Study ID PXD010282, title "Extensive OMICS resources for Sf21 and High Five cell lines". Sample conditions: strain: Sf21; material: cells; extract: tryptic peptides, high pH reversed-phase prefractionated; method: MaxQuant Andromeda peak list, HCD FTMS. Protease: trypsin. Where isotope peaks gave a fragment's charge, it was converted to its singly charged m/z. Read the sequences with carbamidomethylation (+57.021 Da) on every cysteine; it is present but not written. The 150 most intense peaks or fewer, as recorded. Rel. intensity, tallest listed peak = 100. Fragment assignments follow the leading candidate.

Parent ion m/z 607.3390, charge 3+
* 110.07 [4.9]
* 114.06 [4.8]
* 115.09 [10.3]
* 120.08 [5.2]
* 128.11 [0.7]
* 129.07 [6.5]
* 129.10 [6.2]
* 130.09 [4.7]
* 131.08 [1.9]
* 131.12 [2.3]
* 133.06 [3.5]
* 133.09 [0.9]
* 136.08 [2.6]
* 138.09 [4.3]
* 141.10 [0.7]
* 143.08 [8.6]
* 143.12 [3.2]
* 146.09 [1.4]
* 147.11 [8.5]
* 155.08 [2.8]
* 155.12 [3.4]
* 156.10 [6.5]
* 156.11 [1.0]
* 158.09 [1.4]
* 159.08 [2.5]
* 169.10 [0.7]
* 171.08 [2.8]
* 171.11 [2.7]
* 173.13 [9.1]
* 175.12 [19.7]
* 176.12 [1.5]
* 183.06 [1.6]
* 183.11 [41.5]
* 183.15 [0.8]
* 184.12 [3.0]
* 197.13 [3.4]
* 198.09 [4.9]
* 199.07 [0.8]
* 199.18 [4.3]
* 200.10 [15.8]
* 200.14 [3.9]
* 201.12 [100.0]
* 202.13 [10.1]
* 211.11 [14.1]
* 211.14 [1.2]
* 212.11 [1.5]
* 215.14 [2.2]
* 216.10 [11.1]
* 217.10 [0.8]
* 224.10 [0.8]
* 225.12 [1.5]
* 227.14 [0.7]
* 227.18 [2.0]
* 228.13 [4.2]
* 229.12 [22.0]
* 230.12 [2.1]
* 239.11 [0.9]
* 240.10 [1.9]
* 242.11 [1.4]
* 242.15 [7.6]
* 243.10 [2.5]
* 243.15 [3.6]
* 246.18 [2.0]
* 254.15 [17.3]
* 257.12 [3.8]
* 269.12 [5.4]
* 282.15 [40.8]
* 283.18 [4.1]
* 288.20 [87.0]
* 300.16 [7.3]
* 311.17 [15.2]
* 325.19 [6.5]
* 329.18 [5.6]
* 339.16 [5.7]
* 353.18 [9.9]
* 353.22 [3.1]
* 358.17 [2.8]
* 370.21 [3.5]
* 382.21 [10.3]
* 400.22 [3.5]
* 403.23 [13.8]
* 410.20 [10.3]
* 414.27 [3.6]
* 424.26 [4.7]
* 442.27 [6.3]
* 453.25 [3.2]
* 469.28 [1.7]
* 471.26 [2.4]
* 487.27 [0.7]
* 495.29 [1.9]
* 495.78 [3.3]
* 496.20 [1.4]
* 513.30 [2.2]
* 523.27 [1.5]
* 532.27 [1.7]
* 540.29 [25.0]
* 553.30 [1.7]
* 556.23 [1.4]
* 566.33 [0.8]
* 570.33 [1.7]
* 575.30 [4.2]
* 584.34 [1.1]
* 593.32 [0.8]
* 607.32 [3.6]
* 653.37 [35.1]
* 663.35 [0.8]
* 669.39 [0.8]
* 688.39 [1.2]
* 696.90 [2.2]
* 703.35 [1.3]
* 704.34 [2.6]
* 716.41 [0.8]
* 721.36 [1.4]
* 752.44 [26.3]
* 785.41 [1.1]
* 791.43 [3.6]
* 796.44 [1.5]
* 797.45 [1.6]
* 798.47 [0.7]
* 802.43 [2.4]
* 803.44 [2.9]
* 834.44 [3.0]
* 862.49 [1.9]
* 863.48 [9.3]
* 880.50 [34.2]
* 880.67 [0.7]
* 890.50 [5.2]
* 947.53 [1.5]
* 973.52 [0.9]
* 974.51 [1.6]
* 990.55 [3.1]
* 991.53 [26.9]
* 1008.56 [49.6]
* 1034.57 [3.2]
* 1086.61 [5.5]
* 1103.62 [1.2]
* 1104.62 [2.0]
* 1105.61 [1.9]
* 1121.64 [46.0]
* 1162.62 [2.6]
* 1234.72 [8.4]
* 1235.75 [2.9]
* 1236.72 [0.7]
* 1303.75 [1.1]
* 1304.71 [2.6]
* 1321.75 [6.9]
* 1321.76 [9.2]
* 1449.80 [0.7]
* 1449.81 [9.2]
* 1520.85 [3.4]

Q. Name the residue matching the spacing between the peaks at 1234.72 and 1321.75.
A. For a gap of 87.03, the match is serine (S), with residue mass 87.03.

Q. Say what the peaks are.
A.
110.07	imm H
115.09	int(AA-CO)
129.07	int(AG)
131.08	int(AS-CO)
143.08	int(AA)
143.12	int(VA-CO)
158.09	y1-NH3
159.08	int(AS)
171.11	int(VA)
175.12	y1
176.12	y1 isotope
198.09	int(GAS-H2O)
199.18	int(LL-CO)
200.10	int(AAG)
200.14	int(QV-CO)
201.12	a2
202.13	a2 isotope
211.11	b2-H2O
212.11	b2-H2O isotope
216.10	int(GAS)
217.10	int(GAS) isotope
227.18	int(LL)
228.13	int(QV)
229.12	b2
230.12	b2 isotope
242.15	int(LQ)
257.12	int(QQ)
282.15	b3-H2O
288.20	y2
300.16	b3
329.18	int(GASL)
353.18	b4-H2O
370.21	int(LQQ)
403.23	y3
410.20	b5-H2O
442.27	int(SLLQ)
469.28	int(LQQV)
495.78	y8-H2O^2+
523.27	y4-NH3
540.29	y4
653.37	y5
688.39	y12-NH3^2+
696.90	y12^2+
716.41	y13-H2O^2+
752.44	y6
796.44	y15^2+
862.49	y7-H2O
863.48	y7-NH3
880.50	y7
990.55	y8-H2O
991.53	y8-NH3
1008.56	y8
1104.62	y9-NH3
1121.64	y9
1234.72	y10
1303.75	y11-H2O
1321.75	y11
1449.81	y13
1520.85	y14

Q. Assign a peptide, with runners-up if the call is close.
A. EVAAGASLLQQVLHDLR (firm)